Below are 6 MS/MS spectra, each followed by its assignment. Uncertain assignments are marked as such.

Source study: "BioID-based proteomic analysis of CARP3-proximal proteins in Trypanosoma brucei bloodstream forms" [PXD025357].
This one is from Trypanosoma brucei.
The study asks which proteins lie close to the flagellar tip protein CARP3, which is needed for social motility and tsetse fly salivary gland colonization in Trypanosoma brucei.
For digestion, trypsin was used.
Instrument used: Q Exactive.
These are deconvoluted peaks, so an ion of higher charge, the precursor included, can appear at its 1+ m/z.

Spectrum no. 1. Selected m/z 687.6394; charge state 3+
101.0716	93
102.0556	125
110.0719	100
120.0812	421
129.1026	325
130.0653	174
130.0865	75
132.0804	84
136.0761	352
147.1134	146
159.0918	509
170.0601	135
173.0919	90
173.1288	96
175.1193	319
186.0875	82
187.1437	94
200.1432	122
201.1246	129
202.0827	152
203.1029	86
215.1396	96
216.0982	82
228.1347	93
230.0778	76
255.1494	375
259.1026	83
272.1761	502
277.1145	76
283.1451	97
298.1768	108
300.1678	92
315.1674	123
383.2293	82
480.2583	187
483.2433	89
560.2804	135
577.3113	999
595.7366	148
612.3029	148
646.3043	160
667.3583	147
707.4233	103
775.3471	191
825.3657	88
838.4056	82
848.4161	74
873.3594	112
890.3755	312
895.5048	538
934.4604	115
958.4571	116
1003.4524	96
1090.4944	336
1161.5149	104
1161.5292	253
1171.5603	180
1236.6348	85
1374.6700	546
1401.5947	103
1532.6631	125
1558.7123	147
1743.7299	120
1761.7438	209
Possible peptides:
1. WLNDNQEASLDEYNH(+57.02)R (75%)
2. something else (25%)
Identified fragments: 101.0716 = immonium Q; 102.0556 = immonium E; 110.0719 = immonium H; 136.0761 = immonium Y; 159.0918 = immonium W; 175.1193 = y1; 272.1761 = a2; 300.1678 = b2; 483.2433 = y3; 646.3043 = y4; 775.3471 = y5; 873.3594 = y6-NH3; 890.3755 = y6; 1003.4524 = y7; 1090.4944 = y8; 1161.5292 = y9; 1401.5947 = y11-NH3; 1532.6631 = y12; 1743.7299 = y14-H2O; 1761.7438 = y14

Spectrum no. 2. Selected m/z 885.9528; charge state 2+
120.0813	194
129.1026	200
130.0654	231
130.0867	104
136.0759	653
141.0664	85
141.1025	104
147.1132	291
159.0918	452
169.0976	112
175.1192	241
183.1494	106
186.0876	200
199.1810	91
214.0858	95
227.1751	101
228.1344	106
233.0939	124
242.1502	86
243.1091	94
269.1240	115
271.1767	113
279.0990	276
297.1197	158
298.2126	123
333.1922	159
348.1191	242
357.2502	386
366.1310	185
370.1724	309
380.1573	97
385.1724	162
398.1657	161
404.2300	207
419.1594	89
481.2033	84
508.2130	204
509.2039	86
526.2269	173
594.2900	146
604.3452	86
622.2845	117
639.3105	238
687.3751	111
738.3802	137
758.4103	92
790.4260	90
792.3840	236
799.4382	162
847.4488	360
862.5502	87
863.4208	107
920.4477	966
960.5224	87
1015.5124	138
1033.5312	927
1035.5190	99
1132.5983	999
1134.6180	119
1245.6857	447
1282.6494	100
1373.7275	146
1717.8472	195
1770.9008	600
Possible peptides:
1. TGD(-18.01)AAQIVIGAGINMAMR (50%)
2. T(-18.01)GDAAQIVIGAGINMAMR (40%)
3. something else (10%)
The fragments leave the site open.
Identified fragments (top candidate): 141.0664 = b2-H2O; 175.1192 = y1; 186.0876 = internal-GAG; 228.1344 = internal-IN; 242.1502 = internal-QI; 297.1197 = internal-GD(-18.01)AA; 370.1724 = a5; 380.1573 = b5-H2O; 398.1657 = b5; 508.2130 = b6-H2O; 509.2039 = b6-NH3; 526.2269 = b6; 622.2845 = y5; 639.3105 = b7; 687.3751 = y13++; 738.3802 = b8; 758.4103 = y15++; 792.3840 = y7; 863.4208 = y8; 920.4477 = y9; 1033.5312 = y10; 1132.5983 = y11; 1245.6857 = y12; 1373.7275 = y13; 1770.9008 = parent

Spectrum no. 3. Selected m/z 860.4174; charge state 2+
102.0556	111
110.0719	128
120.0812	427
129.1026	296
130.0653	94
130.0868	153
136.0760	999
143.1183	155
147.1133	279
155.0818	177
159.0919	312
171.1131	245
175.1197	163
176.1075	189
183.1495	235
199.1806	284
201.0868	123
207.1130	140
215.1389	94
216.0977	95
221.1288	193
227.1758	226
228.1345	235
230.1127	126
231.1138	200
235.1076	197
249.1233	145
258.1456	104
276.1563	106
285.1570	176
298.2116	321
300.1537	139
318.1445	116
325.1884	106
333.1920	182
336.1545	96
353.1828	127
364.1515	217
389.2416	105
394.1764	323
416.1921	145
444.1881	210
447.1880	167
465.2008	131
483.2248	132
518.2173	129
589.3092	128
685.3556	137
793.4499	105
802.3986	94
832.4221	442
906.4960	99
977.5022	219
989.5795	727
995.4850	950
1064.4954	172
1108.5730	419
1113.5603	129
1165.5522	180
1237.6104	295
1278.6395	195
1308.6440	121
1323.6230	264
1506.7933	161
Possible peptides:
1. FTYAEIYFD(-18.01)QAIEK (85%)
2. something else (15%)
Identified fragments: 102.0556 = immonium E; 120.0812 = immonium F; 129.1026 = y1-H2O; 130.0868 = y1-NH3; 136.0760 = immonium Y; 147.1133 = y1; 221.1288 = a2; 231.1138 = b2-H2O; 249.1233 = b2; 258.1456 = y2-H2O; 276.1563 = y2; 318.1445 = internal-TYA-H2O; 336.1545 = internal-TYA; 364.1515 = internal-YAE; 389.2416 = y3; 394.1764 = b3-H2O; 444.1881 = internal-FD(-18.01)QA; 465.2008 = internal-TYAE; 483.2248 = b4; 685.3556 = y6; 832.4221 = y7; 995.4850 = y8; 1108.5730 = y9; 1237.6104 = y10; 1308.6440 = y11

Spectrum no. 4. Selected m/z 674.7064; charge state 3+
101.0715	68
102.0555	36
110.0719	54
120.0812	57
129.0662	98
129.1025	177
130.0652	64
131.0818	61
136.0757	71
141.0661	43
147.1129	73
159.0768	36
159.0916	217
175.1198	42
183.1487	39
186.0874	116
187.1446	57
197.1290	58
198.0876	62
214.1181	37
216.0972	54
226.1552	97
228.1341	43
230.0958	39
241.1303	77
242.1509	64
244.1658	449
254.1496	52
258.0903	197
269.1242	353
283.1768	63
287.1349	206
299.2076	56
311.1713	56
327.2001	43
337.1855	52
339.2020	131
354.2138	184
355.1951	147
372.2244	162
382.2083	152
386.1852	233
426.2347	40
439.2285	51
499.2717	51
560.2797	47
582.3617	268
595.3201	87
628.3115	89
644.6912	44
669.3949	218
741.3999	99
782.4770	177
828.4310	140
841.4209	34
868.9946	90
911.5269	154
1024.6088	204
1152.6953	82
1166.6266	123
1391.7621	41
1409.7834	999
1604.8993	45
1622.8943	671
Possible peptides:
1. AGGTIGGVPC(+57.02)KLQ(+0.98)LSPIQPK (99%)
Identified fragments: 101.0715 = a2; 129.0662 = b2; 129.1025 = y1-H2O; 131.0818 = internal-GT-CO; 141.0661 = internal-GT-H2O; 147.1129 = y1; 159.0768 = internal-GT; 186.0874 = b3; 197.1290 = internal-VP; 198.0876 = internal-GGT-H2O; 214.1181 = internal-GGV; 216.0972 = internal-GGT; 226.1552 = y2-H2O; 228.1341 = internal-IGG; 230.0958 = internal-PC(+57.02)-CO; 242.1509 = internal-IQ; 244.1658 = y2; 254.1496 = internal-GVP; 258.0903 = internal-PC(+57.02); 269.1242 = b4-H2O; 287.1349 = b4; 311.1713 = internal-GGVP; 327.2001 = internal-IGGV; 339.2020 = internal-PIQ; 354.2138 = y3-H2O; 355.1951 = y3-NH3; 372.2244 = y3; 382.2083 = b5-H2O; 386.1852 = internal-PC(+57.02)K; 426.2347 = internal-SPIQ; 439.2285 = b6-H2O; 499.2717 = internal-PC(+57.02)KL; 582.3617 = y5; 595.3201 = b8-H2O; 628.3115 = internal-PC(+57.02)KLQ(+0.98); 669.3949 = y6; 741.3999 = internal-PC(+57.02)KLQ(+0.98)L; 782.4770 = y7; 911.5269 = y8; 1024.6088 = y9; 1152.6953 = y10; 1391.7621 = y12-H2O; 1409.7834 = y12; 1622.8943 = y15

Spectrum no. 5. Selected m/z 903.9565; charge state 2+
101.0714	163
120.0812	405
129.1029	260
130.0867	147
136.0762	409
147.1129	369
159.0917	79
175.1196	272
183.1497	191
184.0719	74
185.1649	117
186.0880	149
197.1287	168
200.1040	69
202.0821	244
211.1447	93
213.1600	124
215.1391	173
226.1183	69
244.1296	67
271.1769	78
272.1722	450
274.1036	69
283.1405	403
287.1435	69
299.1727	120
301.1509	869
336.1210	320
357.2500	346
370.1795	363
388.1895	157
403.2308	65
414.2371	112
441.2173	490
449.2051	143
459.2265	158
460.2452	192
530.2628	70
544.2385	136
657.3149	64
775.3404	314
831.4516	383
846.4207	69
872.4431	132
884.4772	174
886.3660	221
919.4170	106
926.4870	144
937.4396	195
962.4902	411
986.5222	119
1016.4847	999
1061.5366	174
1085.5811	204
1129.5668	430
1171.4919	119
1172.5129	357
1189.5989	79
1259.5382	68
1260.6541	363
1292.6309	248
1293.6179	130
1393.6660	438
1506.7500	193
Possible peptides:
1. NSVLTYLLQD(-18.01)SMGGQAK (65%)
2. NSVLTYLLQDS(-18.01)MGGQAK (25%)
3. something else (10%)
The fragments leave the site open.
Identified fragments (top candidate): 101.0714 = immonium Q; 129.1029 = y1-H2O; 130.0867 = y1-NH3; 136.0762 = immonium Y; 147.1129 = y1; 184.0719 = b2-H2O; 202.0821 = b2; 283.1405 = b3-H2O; 301.1509 = b3; 403.2308 = y4; 414.2371 = b4; 775.3404 = y8; 886.3660 = y9-NH3; 1016.4847 = y10; 1292.6309 = y12; 1393.6660 = y13; 1506.7500 = y14

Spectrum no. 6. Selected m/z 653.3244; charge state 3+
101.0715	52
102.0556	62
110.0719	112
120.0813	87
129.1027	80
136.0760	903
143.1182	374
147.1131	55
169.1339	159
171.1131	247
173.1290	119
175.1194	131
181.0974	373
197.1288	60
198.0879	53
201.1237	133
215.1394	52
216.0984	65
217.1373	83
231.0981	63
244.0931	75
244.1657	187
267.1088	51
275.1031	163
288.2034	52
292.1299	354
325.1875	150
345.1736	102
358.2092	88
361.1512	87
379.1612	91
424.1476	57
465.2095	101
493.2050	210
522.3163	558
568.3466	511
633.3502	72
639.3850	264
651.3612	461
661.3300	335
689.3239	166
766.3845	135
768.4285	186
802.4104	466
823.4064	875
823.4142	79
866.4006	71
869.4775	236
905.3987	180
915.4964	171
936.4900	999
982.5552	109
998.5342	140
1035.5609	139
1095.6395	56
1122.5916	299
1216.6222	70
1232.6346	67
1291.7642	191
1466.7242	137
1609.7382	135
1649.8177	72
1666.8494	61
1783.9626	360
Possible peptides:
1. YQSLTN(+0.98)QSVLGDEPHLR (70%)
2. YQSLTNQ(+0.98)SVLGDEPHLR (25%)
The fragments leave the site open.
Identified fragments (top candidate): 101.0715 = immonium Q; 102.0556 = immonium E; 110.0719 = immonium H; 136.0760 = immonium Y; 143.1182 = internal-LG-CO; 171.1131 = internal-LG; 173.1290 = internal-SL-CO; 175.1194 = y1; 197.1288 = internal-LT-H2O; 198.0879 = internal-QS-H2O; 201.1237 = internal-SL; 215.1394 = internal-LT; 216.0984 = internal-QS; 244.0931 = internal-N(+0.98)Q; 275.1031 = b2-NH3; 288.2034 = y2; 292.1299 = b2; 361.1512 = b3-H2O; 379.1612 = b3; 522.3163 = y4; 633.3502 = y5-H2O; 651.3612 = y5; 766.3845 = y6; 823.4064 = y7; 905.3987 = b8-H2O; 936.4900 = y8; 1035.5609 = y9; 1122.5916 = y10; 1232.6346 = y11-H2O; 1466.7242 = y13; 1649.8177 = y15-NH3; 1666.8494 = y15